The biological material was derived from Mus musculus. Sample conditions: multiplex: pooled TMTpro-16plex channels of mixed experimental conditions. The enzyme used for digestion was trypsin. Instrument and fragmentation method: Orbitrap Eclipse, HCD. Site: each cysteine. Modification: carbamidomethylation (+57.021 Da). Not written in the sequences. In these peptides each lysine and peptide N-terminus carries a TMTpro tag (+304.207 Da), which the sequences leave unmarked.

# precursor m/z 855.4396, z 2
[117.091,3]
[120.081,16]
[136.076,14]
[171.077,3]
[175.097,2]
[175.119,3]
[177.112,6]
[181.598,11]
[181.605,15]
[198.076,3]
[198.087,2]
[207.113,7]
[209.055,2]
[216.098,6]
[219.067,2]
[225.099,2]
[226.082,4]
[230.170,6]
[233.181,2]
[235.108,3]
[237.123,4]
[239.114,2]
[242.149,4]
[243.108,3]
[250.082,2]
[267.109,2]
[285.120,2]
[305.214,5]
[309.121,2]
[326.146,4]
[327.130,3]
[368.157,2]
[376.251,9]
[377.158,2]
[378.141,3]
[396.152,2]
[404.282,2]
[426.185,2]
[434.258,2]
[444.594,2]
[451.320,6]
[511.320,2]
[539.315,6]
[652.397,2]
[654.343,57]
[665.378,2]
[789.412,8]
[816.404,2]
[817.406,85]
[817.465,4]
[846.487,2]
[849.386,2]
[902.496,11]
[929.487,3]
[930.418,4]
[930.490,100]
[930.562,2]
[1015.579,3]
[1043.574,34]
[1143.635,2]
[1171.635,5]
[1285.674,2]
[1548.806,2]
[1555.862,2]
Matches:
* AYDYLIQNTSFA (near certain)
Precursor error: +0.8 ppm
Matched intensity: 75%
Bonds covered: 9 of 11
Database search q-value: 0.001
Neutral mass: 1708.865 Da
Specificity: one end was not made by the enzyme
Residues the ladder does not order: T9-S10, F11-A12
Identified fragments: y2 at 237.123; b1 at 376.251; b2 at 539.315; b3 at 654.343; b4 at 817.406; b5 at 930.490; b6 at 1043.574; b7 at 1171.635; b8 at 1285.674; a2 at 511.320; a4 at 789.412; a5 at 902.496; a6 at 1015.579; a7 at 1143.635; int(NT-H2O) at 198.087; int(SF-CO) at 207.113; int(NT) at 216.098; int(SF) at 235.108; int(IQ) at 242.149; int(QN) at 243.108; Imm-F at 120.081; Imm-Y at 136.076; cleaved tag at 305.214